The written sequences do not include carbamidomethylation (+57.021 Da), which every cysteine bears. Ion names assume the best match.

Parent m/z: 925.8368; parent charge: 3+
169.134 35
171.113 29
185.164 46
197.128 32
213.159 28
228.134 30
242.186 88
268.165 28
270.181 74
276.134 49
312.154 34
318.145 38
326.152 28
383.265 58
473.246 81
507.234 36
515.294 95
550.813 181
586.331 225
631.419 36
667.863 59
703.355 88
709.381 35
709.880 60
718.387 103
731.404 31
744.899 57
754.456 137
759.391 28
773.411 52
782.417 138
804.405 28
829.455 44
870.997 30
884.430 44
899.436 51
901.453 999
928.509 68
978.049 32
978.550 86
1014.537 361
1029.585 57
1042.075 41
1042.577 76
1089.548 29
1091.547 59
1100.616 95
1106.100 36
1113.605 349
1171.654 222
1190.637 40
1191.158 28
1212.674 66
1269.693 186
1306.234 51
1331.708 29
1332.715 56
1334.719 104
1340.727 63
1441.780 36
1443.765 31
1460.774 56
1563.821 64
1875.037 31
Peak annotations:
507.23 y4
703.36 y6
804.41 y7
901.45 y8
1014.54 y9
1113.61 y10
1212.67 y11
1269.69 y12
1340.73 y13
1441.78 y14
754.46 b7
1029.59 b9
515.29 b9^2
1100.62 b10
550.81 b10^2
1171.65 b11
586.33 b11^2
1334.72 b12
667.86 b12^2
718.39 b13^2
1563.82 b15
782.42 b15^2
1875.04 b18
884.43 y8-17
709.38 b13-18^2
709.88 b13-17^2
744.90 b14-18^2
773.41 b15-18^2
169.13 int. PV-28
171.11 int. GI
185.16 int. VL-28
197.13 int. PV
213.16 int. VL
228.13 int. NL
268.17 int. PVA
276.13 int. FQ
ID: RVNLTGIFQAAYTAGVVLPTPVATCR [99%]
Mods: only the fixed ones
Monoisotopic mass: 2774.4902 Da
Bonds covered: 14 of 25
Taxon: Drosophila melanogaster
Order not shown by the fragments: R1-I7, F8-Q9, P21-V22, A23-R26

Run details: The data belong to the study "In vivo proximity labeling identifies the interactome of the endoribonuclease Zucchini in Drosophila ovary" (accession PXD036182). Species sampled: Drosophila melanogaster. Recorded for this sample: material: ovary; extract: streptavidin-enriched biotinylated peptides. Digestion enzyme: trypsin. Recorded with HCD fragmentation (instrument: Orbitrap Eclipse).